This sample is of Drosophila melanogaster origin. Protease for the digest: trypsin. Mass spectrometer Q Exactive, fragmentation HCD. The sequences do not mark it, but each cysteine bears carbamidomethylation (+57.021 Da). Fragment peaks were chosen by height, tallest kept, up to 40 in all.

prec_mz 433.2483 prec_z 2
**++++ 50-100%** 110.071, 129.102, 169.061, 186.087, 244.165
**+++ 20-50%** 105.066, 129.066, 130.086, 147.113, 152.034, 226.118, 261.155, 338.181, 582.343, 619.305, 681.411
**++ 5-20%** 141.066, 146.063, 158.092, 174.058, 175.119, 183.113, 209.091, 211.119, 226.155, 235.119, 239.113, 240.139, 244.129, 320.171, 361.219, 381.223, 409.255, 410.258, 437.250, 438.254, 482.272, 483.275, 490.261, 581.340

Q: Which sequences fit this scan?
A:
  GQVVTHPK | 0.99

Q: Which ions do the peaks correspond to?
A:
110.071 → imm H
129.102 → y1-H2O
130.086 → y1-NH3
147.113 → y1
158.092 → a2
169.061 → b2-NH3
186.087 → b2
211.119 → internal TH-CO
226.155 → y2-H2O
235.119 → internal HP
239.113 → internal TH
244.165 → y2
320.171 → internal VTH-H2O
338.181 → internal VTH
381.223 → y3
437.250 → internal VVTH
482.272 → y4
581.340 → y5

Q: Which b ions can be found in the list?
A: b2.